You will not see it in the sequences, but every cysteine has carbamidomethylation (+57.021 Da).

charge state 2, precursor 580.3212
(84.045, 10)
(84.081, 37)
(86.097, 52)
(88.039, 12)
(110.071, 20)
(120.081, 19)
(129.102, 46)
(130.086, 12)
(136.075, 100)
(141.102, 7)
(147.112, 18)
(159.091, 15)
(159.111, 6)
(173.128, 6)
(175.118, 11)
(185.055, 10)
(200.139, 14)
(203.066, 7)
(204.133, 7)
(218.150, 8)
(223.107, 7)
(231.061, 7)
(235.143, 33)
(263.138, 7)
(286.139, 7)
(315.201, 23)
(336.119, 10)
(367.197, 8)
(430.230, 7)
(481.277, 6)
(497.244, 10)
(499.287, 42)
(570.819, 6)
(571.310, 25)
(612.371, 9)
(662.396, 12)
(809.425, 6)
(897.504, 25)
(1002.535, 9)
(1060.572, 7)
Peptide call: VYGDIIPSPAK [very strong, 99%]
Theoretical neutral mass: 1158.6285 Da | Error: -0.5 ppm | Matched intensity: 72% | Bond coverage: 7 of 10 | Order not shown by the fragments: G3-I5, P7-S8
Fragment assignments: 84.081 = imm K-NH3; 86.097 = imm L/I; 88.039 = imm D; 129.102 = y1-H2O+; 130.086 = y1-NH3+; 136.075 = imm Y; 147.112 = y1+; 200.139 = y2-H2O+; 218.150 = y2+; 235.143 = a2+; 263.138 = b2+; 286.139 = internal GDI; 315.201 = y3+; 336.119 = internal YGD; 481.277 = y5-H2O+; 499.287 = y5+; 571.310 = parent-H2O++; 612.371 = y6+; 897.504 = y9+; 1060.572 = y10+

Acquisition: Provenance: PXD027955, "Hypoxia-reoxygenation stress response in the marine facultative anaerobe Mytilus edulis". Species sampled: Mytilus edulis. Conditions of this sample: material: digestive gland mitochondria; extract: phosphoprotein enrichment; treatment: hypoxia-reoxygenation (10 min anoxia, 15 min reoxygenation). The peptides result from digestion with trypsin. Data were collected on Q Exactive.